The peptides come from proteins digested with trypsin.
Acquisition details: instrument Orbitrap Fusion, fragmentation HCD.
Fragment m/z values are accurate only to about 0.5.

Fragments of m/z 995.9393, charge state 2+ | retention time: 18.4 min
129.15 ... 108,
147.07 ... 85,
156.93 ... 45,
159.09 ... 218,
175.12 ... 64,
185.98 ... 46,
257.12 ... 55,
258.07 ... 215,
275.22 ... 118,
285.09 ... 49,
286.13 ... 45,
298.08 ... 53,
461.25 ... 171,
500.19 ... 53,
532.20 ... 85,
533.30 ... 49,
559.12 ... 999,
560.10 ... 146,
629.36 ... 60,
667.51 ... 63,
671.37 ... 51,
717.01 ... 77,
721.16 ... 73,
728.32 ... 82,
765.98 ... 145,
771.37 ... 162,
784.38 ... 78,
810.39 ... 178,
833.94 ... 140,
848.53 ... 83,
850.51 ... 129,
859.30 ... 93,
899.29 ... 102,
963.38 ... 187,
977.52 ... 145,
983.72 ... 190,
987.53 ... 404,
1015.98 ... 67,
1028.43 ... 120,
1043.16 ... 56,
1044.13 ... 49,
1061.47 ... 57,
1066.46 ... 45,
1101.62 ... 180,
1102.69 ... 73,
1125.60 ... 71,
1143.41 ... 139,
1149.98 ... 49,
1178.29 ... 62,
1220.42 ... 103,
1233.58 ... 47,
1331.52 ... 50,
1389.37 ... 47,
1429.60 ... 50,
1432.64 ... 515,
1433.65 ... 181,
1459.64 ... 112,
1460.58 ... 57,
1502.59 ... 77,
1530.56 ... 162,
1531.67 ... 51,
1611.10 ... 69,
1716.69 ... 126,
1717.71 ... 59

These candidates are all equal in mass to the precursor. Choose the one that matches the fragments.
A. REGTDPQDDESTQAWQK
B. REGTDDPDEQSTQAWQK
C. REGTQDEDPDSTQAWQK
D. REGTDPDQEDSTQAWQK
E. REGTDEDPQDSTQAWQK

Answer: D, REGTDPDQEDSTQAWQK. Matched b and y ions by option: 19 for A, 18 for B, 15 for C, 21 for D and 18 for E.

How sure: near certain, 99%
Annotation: 559.12 (b5), 1432.64 (y12), 159.09 (immonium W), 258.07 (a2 or y2-NH3), 963.38 (y8), 1433.65 (y12 iso1), 461.25 (y3), 771.37 (b7), 1530.56 (b14), 560.10 (b5 iso1), 1143.41 (b10), 1716.69 (b15), 1028.43 (b9), 275.22 (y2), 1459.64 (b13), 129.15 (a1 or y1-H2O), 1220.42 (y10), 899.29 (b8), 147.07 (y1), 532.20 (y4), 848.53 (y7), 717.01 (y12 2+), 1502.59 (a14), 1125.60 (b10-H2O), 1717.71 (b15 iso1), 1460.58 (b13 iso1), 257.12 (y2-H2O), 1531.67 (b14 iso1), 1331.52 (b12)